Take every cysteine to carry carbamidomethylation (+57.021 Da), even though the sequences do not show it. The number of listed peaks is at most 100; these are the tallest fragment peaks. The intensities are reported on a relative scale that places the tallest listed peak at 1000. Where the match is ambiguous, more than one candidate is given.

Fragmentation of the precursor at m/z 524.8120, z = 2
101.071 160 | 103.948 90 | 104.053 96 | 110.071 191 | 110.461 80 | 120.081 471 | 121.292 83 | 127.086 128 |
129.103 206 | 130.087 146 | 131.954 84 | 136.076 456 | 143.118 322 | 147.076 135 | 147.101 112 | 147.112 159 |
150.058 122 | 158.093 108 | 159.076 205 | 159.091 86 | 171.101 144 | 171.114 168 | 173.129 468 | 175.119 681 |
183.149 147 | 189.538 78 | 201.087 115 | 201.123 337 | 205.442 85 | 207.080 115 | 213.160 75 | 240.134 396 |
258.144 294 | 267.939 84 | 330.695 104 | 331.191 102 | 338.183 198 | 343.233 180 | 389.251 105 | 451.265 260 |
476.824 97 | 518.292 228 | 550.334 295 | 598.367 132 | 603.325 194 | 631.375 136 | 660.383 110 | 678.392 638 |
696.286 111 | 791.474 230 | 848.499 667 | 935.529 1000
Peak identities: 175.119: y1+ +R; 338.183: y2+ +Y; 451.265: y3+ +L; 550.334: y4+ +V; 678.392: y5+ +Q; 791.474: y6+ +I; 848.499: y7+ +G; 935.529: y8+ +S; 201.123: b2+ +IS; 258.144: b3+ +G; 158.093: y1-NH3+; 240.134: b3-H2O+; 173.129: a2+; 143.118: GI-CO internal; 171.114: GI internal; 213.160: VL internal; 101.071: Imm-Q; 136.076: Imm-Y
Call: ISGIQVLYR
Match confidence: 0.99
Modified residues: none; Precursor mass error: +1.7 ppm; From protein: Uncharacterized protein (CHLRE_11g468900v5, A0A2K3D867); Precursor neutral mass: 1047.609 Da

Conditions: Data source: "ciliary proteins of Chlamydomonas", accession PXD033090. The analysed material came from Chlamydomonas reinhardtii. Recorded for this sample: strain: 21gr (CC-1690, mt+); genotype: wild type; material: cilia. Protease used: trypsin. Data were collected with HCD fragmentation on Q Exactive HF.